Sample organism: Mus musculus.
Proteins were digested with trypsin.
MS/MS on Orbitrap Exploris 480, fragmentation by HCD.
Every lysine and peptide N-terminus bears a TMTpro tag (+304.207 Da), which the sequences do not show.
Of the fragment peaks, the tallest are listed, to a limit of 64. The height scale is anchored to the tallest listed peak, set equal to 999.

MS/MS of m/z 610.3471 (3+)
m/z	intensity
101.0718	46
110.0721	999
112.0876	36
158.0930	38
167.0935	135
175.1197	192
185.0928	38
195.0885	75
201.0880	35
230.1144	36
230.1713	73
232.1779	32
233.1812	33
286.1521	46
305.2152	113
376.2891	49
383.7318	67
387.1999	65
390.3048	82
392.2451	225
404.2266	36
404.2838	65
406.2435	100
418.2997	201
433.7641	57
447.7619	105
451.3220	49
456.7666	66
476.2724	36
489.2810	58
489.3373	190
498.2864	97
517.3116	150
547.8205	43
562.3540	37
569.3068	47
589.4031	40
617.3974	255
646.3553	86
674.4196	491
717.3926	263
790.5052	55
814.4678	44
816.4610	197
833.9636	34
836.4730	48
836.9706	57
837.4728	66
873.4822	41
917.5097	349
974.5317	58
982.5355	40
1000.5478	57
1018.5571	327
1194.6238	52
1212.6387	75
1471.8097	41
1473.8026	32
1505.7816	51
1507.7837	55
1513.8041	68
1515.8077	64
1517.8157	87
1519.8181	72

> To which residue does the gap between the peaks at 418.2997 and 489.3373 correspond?
Gap of 71.0376 observed, consistent with residue mass 71.0371 for alanine (A).

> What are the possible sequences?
{"LAQGHTTVAELTQR": 0.99}

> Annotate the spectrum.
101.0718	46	imm Q
110.0721	999	imm H
112.0876	36	imm R-NH3
158.0930	38	y1-NH3
167.0935	135	int GH-CO
175.1197	192	y1
185.0928	38	n/a
195.0885	75	int GH
201.0880	35	int AE
230.1144	36	int TQ
230.1713	73	n/a
232.1779	32	n/a
233.1812	33	n/a
286.1521	46	y2-NH3
305.2152	113	intact tag
376.2891	49	n/a
383.7318	67	n/a
387.1999	65	y3-NH3
390.3048	82	a1
392.2451	225	n/a
404.2266	36	y3
404.2838	65	n/a
406.2435	100	b5²⁺
418.2997	201	b1
433.7641	57	n/a
447.7619	105	b6-H2O²⁺
451.3220	49	n/a
456.7666	66	b6²⁺
476.2724	36	n/a
489.2810	58	n/a
489.3373	190	b2
498.2864	97	b7-H2O²⁺
517.3116	150	y4
547.8205	43	b8-H2O²⁺
562.3540	37	n/a
569.3068	47	y10-H2O²⁺
589.4031	40	a3
617.3974	255	b3
646.3553	86	y5
674.4196	491	b4
717.3926	263	y6
790.5052	55	n/a
814.4678	44	n/a
816.4610	197	y7
833.9636	34	n/a
836.4730	48	n/a
836.9706	57	n/a
837.4728	66	n/a
873.4822	41	n/a
917.5097	349	y8
974.5317	58	n/a
982.5355	40	n/a
1000.5478	57	y9-H2O
1018.5571	327	y9
1194.6238	52	y11-H2O
1212.6387	75	y11
1471.8097	41	n/a
1473.8026	32	n/a
1505.7816	51	n/a
1507.7837	55	n/a
1513.8041	68	n/a
1515.8077	64	n/a
1517.8157	87	n/a
1519.8181	72	n/a